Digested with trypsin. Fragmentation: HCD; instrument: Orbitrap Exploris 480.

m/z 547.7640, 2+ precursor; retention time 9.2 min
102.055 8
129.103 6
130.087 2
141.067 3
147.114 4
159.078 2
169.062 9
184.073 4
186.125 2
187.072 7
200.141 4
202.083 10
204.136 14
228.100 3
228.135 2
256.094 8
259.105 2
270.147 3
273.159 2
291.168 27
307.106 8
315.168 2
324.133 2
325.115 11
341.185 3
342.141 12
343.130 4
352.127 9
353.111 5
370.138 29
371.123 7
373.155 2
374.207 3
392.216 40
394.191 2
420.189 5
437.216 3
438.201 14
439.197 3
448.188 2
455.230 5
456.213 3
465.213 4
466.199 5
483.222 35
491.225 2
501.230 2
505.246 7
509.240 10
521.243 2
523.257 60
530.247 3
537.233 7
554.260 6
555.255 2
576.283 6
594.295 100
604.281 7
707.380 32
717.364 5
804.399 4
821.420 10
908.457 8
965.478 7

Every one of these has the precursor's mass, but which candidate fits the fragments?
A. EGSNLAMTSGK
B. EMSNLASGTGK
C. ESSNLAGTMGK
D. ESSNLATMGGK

A fits best. In terms of matched b and y ions, the counts are 12 for A, 4 for B, 3 for C and 3 for D.

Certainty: 0.99
Fragment assignments:
* 147.114 = y1
* 204.136 = y2
* 291.168 = y3
* 392.216 = y4
* 523.257 = y5
* 594.295 = y6
* 707.380 = y7
* 821.420 = y8
* 908.457 = y9
* 965.478 = y10
* 187.072 = b2
* 501.230 = b5
* 129.103 = y1-H2O
* 130.087 = y1-NH3
* 186.125 = y2-H2O
* 273.159 = y3-H2O
* 374.207 = y4-H2O
* 505.246 = y5-H2O
* 576.283 = y6-H2O
* 804.399 = y8-NH3
* 169.062 = b2-H2O
* 256.094 = b3-H2O
* 370.138 = b4-H2O
* 371.123 = b4-NH3
* 483.222 = b5-H2O
* 554.260 = b6-H2O
* 102.055 = a1
* 159.078 = a2
* 184.073 = int. SN-H2O
* 200.141 = int. NL-CO
* 202.083 = int. SN
* 228.135 = int. NL
* 259.105 = int. GSN
* 315.168 = int. SNL